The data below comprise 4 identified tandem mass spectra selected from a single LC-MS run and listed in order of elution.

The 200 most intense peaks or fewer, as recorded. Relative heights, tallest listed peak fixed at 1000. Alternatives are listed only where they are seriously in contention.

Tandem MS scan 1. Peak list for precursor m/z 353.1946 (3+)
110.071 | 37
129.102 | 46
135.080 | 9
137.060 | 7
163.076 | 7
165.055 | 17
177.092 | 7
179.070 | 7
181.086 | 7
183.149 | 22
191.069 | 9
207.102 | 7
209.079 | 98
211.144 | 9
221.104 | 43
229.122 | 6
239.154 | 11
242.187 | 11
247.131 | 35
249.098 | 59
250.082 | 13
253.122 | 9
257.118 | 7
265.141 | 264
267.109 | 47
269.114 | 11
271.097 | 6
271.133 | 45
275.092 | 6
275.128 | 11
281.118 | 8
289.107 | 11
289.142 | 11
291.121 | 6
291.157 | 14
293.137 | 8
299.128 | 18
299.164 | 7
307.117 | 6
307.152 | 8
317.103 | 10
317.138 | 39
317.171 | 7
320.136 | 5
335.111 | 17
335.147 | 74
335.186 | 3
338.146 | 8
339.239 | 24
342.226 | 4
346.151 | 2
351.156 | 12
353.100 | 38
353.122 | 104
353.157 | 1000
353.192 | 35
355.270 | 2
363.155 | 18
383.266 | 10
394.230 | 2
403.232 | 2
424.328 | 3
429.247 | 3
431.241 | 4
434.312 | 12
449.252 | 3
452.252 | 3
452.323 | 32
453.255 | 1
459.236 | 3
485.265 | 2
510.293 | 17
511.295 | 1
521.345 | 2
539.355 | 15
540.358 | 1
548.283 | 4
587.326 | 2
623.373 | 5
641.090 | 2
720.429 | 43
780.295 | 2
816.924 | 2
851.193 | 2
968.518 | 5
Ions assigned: 269.114 [y2]; 510.293 [y4]; 623.373 [y5]; 720.429 [y6]; 429.247 [y7 2+]; 338.146 [b3]; 548.283 [b5]; 968.518 [y8-H2O]; 320.136 [b3-H2O]; 353.192 [p 3+]; 110.071 [immonium H]; 511.295 [y4 isotope]
Likeliest peptide: AEHPIKISY (prob. 0.90)
Mass error: +1.5 ppm; Cleavages seen: 5 of 8; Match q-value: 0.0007; Organism: Homo sapiens

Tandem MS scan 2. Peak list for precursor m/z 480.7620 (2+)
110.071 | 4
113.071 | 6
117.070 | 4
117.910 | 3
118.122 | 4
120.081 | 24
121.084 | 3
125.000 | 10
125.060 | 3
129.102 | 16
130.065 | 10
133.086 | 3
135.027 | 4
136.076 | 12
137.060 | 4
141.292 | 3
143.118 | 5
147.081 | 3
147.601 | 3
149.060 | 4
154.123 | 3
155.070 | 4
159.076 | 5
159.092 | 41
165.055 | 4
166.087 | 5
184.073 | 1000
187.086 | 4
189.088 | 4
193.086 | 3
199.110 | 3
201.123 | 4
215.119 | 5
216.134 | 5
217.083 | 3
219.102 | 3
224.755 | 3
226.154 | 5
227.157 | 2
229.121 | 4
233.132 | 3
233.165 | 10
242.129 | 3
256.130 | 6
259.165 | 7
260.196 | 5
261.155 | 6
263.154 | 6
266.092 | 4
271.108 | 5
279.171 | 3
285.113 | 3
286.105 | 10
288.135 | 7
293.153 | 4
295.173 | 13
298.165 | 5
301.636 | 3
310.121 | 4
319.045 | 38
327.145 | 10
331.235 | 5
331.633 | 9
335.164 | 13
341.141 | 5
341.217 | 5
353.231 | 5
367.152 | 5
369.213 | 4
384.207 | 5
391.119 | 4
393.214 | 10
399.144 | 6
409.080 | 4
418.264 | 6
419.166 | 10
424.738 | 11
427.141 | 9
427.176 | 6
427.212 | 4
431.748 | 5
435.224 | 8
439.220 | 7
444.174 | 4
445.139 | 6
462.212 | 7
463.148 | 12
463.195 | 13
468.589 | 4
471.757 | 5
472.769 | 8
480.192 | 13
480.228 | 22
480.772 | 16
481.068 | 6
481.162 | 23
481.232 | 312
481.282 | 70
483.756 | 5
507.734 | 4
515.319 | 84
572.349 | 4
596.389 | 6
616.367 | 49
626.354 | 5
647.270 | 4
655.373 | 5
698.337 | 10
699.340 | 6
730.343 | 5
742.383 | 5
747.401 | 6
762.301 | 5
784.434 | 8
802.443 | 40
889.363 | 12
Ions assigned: 260.196 [y2]; 331.235 [y3]; 418.264 [y4]; 515.319 [y5]; 616.367 [y6]; 802.443 [y7]; 159.076 [b2]; 129.102 [y1-H2O]; 201.123 [y4-NH3 2+]; 784.434 [y7-H2O]; 393.214 [y7-NH3 2+]; 327.145 [b3-H2O]; 471.757 [p-H2O 2+]; 159.092 [immonium W]
Likeliest peptide: GTWTPSALK (prob. 0.90)
Mass error: +1.9 ppm; Cleavages seen: 6 of 8; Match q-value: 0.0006; Organism: Homo sapiens

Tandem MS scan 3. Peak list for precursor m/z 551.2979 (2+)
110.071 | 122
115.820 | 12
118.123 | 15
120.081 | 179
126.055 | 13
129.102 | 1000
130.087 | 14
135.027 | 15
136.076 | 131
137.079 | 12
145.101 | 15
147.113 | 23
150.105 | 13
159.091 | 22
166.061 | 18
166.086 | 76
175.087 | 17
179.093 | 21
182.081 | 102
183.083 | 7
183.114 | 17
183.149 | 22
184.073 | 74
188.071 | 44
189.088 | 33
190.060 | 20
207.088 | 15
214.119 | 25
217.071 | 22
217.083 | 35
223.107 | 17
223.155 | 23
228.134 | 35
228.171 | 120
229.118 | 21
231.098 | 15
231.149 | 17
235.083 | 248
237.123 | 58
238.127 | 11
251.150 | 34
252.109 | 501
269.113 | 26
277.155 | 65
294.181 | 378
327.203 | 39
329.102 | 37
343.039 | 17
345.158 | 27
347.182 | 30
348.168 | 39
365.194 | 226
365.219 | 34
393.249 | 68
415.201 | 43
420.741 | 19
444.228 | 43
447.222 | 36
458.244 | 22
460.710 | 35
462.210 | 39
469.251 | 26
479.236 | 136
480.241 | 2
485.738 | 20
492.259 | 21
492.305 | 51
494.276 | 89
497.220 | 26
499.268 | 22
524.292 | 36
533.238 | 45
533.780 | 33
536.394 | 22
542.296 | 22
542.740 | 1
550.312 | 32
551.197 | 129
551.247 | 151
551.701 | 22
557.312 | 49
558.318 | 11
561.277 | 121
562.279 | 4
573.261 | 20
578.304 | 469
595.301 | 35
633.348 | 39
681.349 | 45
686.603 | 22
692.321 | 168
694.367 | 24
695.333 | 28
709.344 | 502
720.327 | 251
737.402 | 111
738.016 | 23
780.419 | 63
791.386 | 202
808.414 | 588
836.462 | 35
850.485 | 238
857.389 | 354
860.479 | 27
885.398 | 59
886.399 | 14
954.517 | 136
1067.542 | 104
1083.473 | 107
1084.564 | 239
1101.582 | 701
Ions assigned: 166.086 [y1]; 294.181 [y2]; 393.249 [y3]; 524.292 [y4]; 737.402 [y6]; 850.485 [y7]; 494.276 [y8 2+]; 252.109 [b2]; 365.194 [b3]; 479.236 [b4]; 578.304 [b5]; 709.344 [b6]; 808.414 [b7]; 277.155 [y2-NH3]; 235.083 [b2-NH3]; 347.182 [b3-H2O]; 348.168 [b3-NH3]; 462.210 [b4-NH3]; 561.277 [b5-NH3]; 692.321 [b6-NH3]; 791.386 [b7-NH3]; 550.312 [a5]; 681.349 [a6]; 780.419 [a7]; 542.296 [p-H2O 2+]; 1101.582 [p]; 214.119 [int NV]; 223.155 [int HI-CO]; 228.134 [int IN]; 228.171 [int VK]; 251.150 [int HI]; 327.203 [int INV]; 345.158 [int NVM]; 444.228 [int NVMV]; 458.244 [int INVM]; 110.071 [immonium H]; 120.081 [immonium F]; 480.241 [b4 isotope]; 562.279 [b5-NH3 isotope]
Likeliest peptide: NHINVMVKF (prob. 0.99)
Mass error: +1.1 ppm; Cleavages seen: 8 of 8; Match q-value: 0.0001; Organism: Homo sapiens

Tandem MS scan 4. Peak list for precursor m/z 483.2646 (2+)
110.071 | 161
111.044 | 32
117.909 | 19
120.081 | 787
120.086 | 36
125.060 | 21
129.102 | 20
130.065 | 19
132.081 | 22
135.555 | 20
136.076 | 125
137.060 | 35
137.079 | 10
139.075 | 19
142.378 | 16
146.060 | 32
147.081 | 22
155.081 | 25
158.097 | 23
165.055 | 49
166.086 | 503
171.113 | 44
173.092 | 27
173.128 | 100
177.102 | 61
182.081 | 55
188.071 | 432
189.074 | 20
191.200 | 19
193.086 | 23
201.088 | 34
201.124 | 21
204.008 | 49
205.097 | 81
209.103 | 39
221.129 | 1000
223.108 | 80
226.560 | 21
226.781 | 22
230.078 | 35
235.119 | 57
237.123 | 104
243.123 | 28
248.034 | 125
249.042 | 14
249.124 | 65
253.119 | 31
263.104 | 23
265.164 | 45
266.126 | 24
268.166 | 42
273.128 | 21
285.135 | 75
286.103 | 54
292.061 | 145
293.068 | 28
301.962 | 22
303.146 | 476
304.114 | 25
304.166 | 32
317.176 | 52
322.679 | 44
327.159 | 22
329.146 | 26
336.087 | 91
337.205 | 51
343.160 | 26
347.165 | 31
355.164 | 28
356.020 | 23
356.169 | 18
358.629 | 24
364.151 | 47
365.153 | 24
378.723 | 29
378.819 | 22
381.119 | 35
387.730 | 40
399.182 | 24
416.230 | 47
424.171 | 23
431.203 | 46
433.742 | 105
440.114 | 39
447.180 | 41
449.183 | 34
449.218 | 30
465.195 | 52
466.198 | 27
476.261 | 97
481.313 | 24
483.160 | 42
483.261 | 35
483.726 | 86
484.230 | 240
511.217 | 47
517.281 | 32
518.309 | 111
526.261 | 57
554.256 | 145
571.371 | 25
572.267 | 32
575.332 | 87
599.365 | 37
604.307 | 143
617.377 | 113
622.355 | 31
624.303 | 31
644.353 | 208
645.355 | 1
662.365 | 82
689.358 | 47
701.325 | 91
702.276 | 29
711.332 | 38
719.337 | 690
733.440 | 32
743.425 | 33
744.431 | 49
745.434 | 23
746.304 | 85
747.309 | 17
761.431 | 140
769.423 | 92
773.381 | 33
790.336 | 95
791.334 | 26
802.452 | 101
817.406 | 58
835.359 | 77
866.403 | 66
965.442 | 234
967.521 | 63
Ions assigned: 205.097 [y1]; 304.166 [y2]; 209.103 [b2]; 266.126 [b3]; 476.261 [b5]; 575.332 [b6]; 662.365 [b7]; 761.431 [b8]; 644.353 [b7-H2O]; 322.679 [b7-H2O 2+]; 743.425 [b8-H2O]; 733.440 [a8]; 110.071 [immonium H]; 645.355 [b7-H2O isotope]
Likeliest peptide: HAGPIVSVW (prob. 0.90)
Mass error: +1.7 ppm; Cleavages seen: 6 of 8; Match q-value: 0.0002; Organism: Homo sapiens

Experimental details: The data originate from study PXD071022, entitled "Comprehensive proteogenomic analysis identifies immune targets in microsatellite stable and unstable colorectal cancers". Species sampled: Homo sapiens. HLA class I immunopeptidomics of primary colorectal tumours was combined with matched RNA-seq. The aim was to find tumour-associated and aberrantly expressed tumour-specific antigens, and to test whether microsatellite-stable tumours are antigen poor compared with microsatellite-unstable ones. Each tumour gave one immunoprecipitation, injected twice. Experimental condition: material: primary tumor tissue (sigmoid colon); clinical group: colon adenocarcinoma; extract: HLA class I peptides (W6/32 immunoprecipitation). The peptides were measured without protease digestion. Mass spectrometer: Orbitrap Ascend.